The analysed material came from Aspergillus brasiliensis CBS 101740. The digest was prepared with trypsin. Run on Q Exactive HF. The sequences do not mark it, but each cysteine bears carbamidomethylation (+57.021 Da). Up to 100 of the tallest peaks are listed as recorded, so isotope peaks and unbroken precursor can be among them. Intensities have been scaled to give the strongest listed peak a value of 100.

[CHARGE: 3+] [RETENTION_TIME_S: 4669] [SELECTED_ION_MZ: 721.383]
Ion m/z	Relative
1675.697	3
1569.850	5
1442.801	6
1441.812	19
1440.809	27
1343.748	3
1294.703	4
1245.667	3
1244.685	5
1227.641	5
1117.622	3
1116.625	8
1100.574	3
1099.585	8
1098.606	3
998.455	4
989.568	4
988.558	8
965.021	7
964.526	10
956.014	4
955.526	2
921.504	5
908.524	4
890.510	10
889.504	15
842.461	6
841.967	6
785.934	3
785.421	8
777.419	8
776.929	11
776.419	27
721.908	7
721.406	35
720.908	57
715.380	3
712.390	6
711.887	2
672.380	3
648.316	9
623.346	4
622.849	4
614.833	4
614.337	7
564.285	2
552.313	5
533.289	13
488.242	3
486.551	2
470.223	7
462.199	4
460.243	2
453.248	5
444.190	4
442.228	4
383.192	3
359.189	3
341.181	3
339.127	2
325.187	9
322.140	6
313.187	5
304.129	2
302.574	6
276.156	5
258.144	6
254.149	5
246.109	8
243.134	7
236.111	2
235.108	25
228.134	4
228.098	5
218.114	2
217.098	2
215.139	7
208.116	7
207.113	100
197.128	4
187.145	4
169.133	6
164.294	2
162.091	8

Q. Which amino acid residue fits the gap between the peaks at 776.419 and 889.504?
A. The separation is 113.085, consistent with leucine or isoleucine (L/I) at residue mass 113.084.

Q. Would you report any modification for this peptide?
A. No modification to report.

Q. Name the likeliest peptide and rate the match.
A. {"SFSGTLEPVQQVLKDSGLEK": 0.99}

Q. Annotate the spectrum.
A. 276.156 [y2], 533.289 [y5], 648.316 [y6], 776.419 [y7], 889.504 [y8], 988.558 [y9], 1116.625 [y10], 1244.685 [y11], 622.849 [y11(2+)], 1343.748 [y12], 672.380 [y12(2+)], 1440.809 [y13], 1569.850 [y14], 785.421 [y14(2+)], 841.967 [y15(2+)], 964.526 [y18(2+)], 235.108 [b2], 322.140 [b3], 258.144 [y2-18], 1098.606 [y10-18], 1099.585 [y10-17], 1227.641 [y11-17], 614.337 [y11-17(2+)], 712.390 [y13-17(2+)], 955.526 [y18-18(2+)], 956.014 [y18-17(2+)], 217.098 [b2-18], 304.129 [b3-18], 462.199 [b5-18], 207.113 [a2], 715.380 [precursor-18(3+)], 169.133 [int(PV-28)], 187.145 [int(TL-28)], 197.128 [int(PV)], 215.139 [int(TL)], 228.098 [int(SGT-18)], 228.134 [int(VQ)], 243.134 [int(LE)], 246.109 [int(SGT)], 325.187 [int(PVQ)], 453.248 [int(PVQQ)], 552.313 [int(PVQQV)], 208.116 [a2 iso1], 236.111 [b2 iso1], 623.346 [y11(2+) iso1], 777.419 [y7 iso1], 890.510 [y8 iso1], 965.021 [y18(2+) iso1], 989.568 [y9 iso1], 1117.622 [y10 iso1], 1441.812 [y13 iso1]

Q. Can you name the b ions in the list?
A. b2 and b3.

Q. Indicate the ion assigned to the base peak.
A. m/z 207.113 is a2: the first 2 residues (SF), charge 1+, minus CO.

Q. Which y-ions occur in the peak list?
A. y2, y5, y6, y7, y8, y9, y10, y11, y12, y13, y14, y15 and y18.